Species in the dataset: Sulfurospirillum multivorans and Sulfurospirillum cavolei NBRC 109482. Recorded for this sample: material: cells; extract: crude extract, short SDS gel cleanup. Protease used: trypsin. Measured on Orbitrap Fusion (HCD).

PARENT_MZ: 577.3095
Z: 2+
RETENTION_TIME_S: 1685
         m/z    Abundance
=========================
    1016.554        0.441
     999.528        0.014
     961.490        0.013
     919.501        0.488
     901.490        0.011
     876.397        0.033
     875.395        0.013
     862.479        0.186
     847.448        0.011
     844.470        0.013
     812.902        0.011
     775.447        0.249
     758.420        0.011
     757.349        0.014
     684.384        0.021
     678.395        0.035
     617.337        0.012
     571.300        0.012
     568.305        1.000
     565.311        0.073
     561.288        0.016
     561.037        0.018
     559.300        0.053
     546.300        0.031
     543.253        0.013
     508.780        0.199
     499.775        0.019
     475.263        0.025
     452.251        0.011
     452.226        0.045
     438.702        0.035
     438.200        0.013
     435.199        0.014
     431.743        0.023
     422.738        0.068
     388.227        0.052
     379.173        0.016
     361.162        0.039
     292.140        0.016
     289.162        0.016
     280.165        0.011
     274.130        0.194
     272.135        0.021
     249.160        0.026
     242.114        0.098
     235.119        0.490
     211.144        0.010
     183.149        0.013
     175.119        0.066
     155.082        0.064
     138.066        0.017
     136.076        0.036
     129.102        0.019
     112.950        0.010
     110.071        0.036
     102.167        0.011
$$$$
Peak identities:
ion	m/z
y1 +R	175.12
y2 +N	289.16
y3 +Y	452.23
y4 +L	565.31
y5 +I	678.40
y6 +P	775.45
y6++	388.23
y7 +S	862.48
y7++	431.74
y8 +G	919.50
y9 +P	1016.55
y9++	508.78
b2 +HP	235.12
b3 +G	292.14
b4 +S	379.17
y2-NH3	272.14
y3-NH3	435.20
y6-NH3	758.42
y7-H2O	844.47
y7-H2O++	422.74
y8-H2O	901.49
y9-NH3	999.53
y9-H2O++	499.78
b3-H2O	274.13
b4-H2O	361.16
b6-H2O	571.30
b7-H2O	684.38
b8-H2O	847.45
b9-H2O	961.49
prec-H2O++	568.31
int. PG	155.08
int. PI-CO	183.15
int. PI	211.14
int. PGS	242.11
int. PGSPI	452.25
immonium H	110.07
immonium Y	136.08
Sequences that fit:
1. HPGSPILYNR, almost certain, 99%
Modified residues: none
Matched intensity: 92%
Bonds covered: 9 of 9
Measured neutral mass: 1152.604 Da